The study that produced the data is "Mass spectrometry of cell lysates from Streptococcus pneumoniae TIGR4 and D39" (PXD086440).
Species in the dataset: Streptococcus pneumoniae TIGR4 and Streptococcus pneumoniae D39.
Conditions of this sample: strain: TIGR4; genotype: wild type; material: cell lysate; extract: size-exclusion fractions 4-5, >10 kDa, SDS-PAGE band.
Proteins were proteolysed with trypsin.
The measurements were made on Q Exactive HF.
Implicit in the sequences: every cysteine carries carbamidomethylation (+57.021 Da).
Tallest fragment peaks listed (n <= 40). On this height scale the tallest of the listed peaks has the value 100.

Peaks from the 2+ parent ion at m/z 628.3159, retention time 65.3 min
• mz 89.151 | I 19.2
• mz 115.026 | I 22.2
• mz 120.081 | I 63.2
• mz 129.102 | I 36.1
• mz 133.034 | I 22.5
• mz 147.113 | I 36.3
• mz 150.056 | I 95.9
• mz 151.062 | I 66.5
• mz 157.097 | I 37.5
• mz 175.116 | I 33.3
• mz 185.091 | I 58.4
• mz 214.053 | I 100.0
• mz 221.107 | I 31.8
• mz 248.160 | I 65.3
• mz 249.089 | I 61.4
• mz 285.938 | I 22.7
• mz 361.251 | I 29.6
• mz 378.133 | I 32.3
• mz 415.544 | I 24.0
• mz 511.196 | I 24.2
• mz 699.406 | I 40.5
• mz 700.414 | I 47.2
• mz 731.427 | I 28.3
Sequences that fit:
1. TM(ox)EFEQLLTK - firm, 99%
Formula: C55H90N12O19S
Calculated monoisotopic mass: 1254.6166 Da
Matched intensity: 41%
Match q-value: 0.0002
Source protein: tRNA modification GTPase MnmE (mnmE, Q04KR8)
Position in protein: 200-209
Species: Streptococcus pneumoniae
Neutral mass: 1254.617 Da
Order not shown by the fragments: T1-M2, E5-L7
Assigned peaks: 120.081 (immonium F); 129.102 (y1-H2O); 147.113 (y1); 185.091 (b2-CH4SO); 248.160 (y2); 249.089 (b2); 361.251 (y3); 378.133 (b3); 731.427 (y6)